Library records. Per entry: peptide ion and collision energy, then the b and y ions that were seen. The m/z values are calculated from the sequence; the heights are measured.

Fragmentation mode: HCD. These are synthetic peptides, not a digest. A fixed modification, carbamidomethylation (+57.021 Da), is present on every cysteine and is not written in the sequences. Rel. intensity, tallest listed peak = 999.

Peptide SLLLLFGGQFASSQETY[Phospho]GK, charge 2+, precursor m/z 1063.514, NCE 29
Masse 201.123 Int. 260 b2
Masse 204.134 Int. 180 y2
Masse 314.207 Int. 999 b3
Masse 427.292 Int. 619 b4
Masse 447.164 Int. 200 y3
Masse 540.376 Int. 320 b5
Masse 548.212 Int. 200 y4
Masse 677.254 Int. 90 y5
Masse 793.830 Int. 70 y14++
Masse 892.345 Int. 250 y7
Masse 979.377 Int. 410 y8
Masse 1050.414 Int. 400 y9
Masse 1197.482 Int. 390 y10
Masse 1382.562 Int. 200 y12
Masse 1439.584 Int. 609 y13
Masse 1586.652 Int. 509 y14
Masse 1699.736 Int. 230 y15

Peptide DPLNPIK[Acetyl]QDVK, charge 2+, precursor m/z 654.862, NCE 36
Masse 147.113 Int. 120 y1
Masse 213.087 Int. 519 b2
Masse 246.181 Int. 220 y2
Masse 326.171 Int. 340 b3
Masse 361.208 Int. 90 y3
Masse 435.258 Int. 90 y7++
Masse 440.214 Int. 160 b4
Masse 489.267 Int. 180 y4
Masse 537.267 Int. 20 b5
Masse 650.351 Int. 20 b6
Masse 659.372 Int. 430 y5
Masse 772.456 Int. 120 y6
Masse 869.509 Int. 999 y7
Masse 983.552 Int. 240 y8
Masse 1096.636 Int. 50 y9

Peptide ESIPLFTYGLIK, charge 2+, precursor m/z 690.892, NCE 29
Masse 147.113 Int. 30 y1
Masse 217.082 Int. 140 b2
Masse 260.197 Int. 20 y2
Masse 330.166 Int. 20 b3
Masse 430.302 Int. 40 y4
Masse 526.313 Int. 659 y9++
Masse 582.855 Int. 50 y10++
Masse 593.366 Int. 50 y5
Masse 694.413 Int. 150 y6
Masse 841.482 Int. 350 y7
Masse 954.566 Int. 130 y8
Masse 1051.619 Int. 999 y9
Masse 1164.703 Int. 20 y10